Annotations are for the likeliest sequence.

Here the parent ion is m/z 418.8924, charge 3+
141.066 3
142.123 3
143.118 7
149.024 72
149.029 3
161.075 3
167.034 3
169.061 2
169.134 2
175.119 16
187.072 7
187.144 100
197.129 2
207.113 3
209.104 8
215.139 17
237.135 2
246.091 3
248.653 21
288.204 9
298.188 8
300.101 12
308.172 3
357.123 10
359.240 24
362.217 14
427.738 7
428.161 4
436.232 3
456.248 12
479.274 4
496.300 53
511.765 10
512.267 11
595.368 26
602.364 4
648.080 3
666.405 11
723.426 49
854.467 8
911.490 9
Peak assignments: [(175.12, "y1"), (288.20, "y2"), (359.24, "y3"), (496.30, "y4"), (248.65, "y4^2"), (595.37, "y5"), (298.19, "y5^2"), (666.41, "y6"), (723.43, "y7"), (362.22, "y7^2"), (854.47, "y8"), (427.74, "y8^2"), (911.49, "y9"), (456.25, "y9^2"), (215.14, "b2"), (479.27, "y4-NH3"), (511.77, "y10-H2O^2"), (197.13, "b2-H2O"), (187.14, "a2"), (169.06, "int(EG-H2O)"), (187.07, "int(EG)"), (209.10, "int(HA)"), (237.14, "int(VH)"), (246.09, "int(GMG)"), (308.17, "int(AVH)"), (512.27, "y10-H2O^2 iso1")]
First choice: TLEGMGAVHALR, 0.99
Mods: none
Molecular formula: C53H91N17O16S
Theoretical neutral mass: 1253.6550 Da
Mass error: +0.3 ppm
Intensity explained: 76%
Protein: Titin (Ttn, A2ASS6)
Taxon: Mus musculus
Observed mass: 1253.655 Da
Stretches of unproven order: T1-L2

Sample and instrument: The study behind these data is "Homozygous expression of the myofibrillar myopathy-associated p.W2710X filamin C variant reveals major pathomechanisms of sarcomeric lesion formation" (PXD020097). Sample origin: Mus musculus. Sample details: material: soleus muscle fiber sarcoplasm, laser-microdissected; extract: tryptic digest. The digest was prepared with trypsin. Mass spectrometer: Q Exactive.